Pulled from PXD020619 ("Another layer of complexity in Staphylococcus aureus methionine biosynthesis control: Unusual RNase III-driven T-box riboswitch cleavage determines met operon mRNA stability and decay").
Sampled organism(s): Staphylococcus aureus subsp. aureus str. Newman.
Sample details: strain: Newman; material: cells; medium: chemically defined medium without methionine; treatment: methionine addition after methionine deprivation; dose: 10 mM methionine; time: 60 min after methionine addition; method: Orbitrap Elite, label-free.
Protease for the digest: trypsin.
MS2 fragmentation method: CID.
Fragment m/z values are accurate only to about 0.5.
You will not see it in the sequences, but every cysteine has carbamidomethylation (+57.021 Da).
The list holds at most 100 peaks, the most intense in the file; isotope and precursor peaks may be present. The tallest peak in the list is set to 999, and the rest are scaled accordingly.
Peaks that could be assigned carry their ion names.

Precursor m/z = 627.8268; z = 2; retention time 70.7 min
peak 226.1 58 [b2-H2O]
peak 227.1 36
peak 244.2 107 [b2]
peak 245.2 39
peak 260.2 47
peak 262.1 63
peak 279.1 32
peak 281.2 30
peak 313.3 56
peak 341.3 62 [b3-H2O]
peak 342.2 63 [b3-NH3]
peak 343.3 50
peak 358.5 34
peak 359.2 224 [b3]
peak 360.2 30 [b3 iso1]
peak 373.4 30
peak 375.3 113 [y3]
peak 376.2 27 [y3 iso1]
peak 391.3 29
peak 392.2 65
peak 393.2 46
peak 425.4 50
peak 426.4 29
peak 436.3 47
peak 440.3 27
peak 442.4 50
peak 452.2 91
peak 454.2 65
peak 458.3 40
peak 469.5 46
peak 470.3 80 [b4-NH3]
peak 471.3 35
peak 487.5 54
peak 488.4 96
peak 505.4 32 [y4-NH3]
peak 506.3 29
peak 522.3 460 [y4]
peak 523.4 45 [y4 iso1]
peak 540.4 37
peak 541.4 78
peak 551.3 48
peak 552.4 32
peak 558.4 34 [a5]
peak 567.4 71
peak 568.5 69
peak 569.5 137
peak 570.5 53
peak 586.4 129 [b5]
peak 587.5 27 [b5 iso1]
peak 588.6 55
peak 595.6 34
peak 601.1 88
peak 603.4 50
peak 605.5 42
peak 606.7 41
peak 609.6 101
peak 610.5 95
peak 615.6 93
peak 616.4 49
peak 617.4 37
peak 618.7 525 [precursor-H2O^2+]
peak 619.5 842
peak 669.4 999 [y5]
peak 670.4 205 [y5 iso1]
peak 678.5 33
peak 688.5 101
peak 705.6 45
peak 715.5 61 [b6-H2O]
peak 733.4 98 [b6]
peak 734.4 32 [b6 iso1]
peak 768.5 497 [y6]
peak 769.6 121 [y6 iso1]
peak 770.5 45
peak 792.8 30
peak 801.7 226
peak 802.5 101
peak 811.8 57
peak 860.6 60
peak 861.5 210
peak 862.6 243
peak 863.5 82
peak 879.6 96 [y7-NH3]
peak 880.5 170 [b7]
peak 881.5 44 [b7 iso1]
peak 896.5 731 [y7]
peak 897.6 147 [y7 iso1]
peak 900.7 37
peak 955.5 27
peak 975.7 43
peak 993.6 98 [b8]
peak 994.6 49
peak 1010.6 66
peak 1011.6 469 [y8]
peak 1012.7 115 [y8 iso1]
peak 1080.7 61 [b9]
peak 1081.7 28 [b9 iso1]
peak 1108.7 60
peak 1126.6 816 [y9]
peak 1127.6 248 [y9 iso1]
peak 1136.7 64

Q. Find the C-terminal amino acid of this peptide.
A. R, that is, arginine.

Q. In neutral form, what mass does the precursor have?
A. 1253.639 Da, from (m/z − 1.00728) × 2.

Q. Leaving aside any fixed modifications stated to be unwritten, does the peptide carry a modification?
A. Negative.

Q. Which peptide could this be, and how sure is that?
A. KDDQVFFLSR [confident]